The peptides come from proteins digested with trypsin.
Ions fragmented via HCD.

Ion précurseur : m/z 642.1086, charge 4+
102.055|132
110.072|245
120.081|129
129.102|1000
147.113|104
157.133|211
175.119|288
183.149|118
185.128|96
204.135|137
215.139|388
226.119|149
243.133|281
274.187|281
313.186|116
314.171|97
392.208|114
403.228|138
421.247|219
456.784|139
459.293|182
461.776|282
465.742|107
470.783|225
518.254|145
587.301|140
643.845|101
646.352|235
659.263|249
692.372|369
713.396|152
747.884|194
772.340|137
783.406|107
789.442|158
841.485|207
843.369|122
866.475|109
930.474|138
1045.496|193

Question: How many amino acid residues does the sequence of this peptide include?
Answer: Peptide length = 21 residues.

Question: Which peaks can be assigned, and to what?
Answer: {"175.119": "y1", "274.187": "y2", "403.228": "y3", "518.254": "y4", "646.352": "y5", "783.406": "y6", "392.208": "y6(2+)", "930.474": "y7", "465.742": "y7(2+)", "1045.496": "y8", "587.301": "y9(2+)", "643.845": "y10(2+)", "692.372": "y11(2+)", "713.396": "b6", "841.485": "b7", "421.247": "b7(2+)", "470.783": "b8(2+)", "747.884": "y12-18(2+)", "461.776": "b8-18(2+)", "215.139": "internal-IE-28", "243.133": "internal-IE", "102.055": "immonium E", "110.072": "immonium H", "120.081": "immonium F"}

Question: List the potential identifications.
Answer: KLREEGKVIEPLKDFHKDEVR (confidence 0.99)

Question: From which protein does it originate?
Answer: GMP synthase [glutamine-hydrolyzing] (GMPS, P49915), residues 400 to 420.